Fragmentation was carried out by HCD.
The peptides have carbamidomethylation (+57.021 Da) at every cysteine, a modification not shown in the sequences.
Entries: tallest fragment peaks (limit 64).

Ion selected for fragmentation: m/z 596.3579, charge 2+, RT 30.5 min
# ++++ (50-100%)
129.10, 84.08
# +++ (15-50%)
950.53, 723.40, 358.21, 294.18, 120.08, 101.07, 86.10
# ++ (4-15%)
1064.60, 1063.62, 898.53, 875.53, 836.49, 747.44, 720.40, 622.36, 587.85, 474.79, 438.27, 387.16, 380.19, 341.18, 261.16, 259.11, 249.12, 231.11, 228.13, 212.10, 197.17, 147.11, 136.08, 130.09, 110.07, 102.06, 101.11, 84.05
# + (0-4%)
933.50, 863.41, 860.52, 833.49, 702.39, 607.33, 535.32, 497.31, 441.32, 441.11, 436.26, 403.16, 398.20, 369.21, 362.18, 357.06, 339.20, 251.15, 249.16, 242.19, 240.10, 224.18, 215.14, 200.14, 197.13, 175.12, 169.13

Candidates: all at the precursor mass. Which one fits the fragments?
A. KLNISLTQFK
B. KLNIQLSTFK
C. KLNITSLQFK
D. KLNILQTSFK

Answer: C

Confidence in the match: very high
Labelled peaks:
84.05: imm Q-NH3
84.08: imm K-NH3
86.10: imm L/I
101.07: imm Q
101.11: a1
120.08: imm F
129.10: y1-H2O
130.09: y1-NH3
147.11: y1
224.18: b2-H2O
242.19: b2
294.18: y2
339.20: b3-NH3
535.32: y4
587.85: precursor-NH3(2+)
622.36: y5
723.40: y6
836.49: y7
898.53: b8
933.50: y8-NH3
950.53: y8
1063.62: y9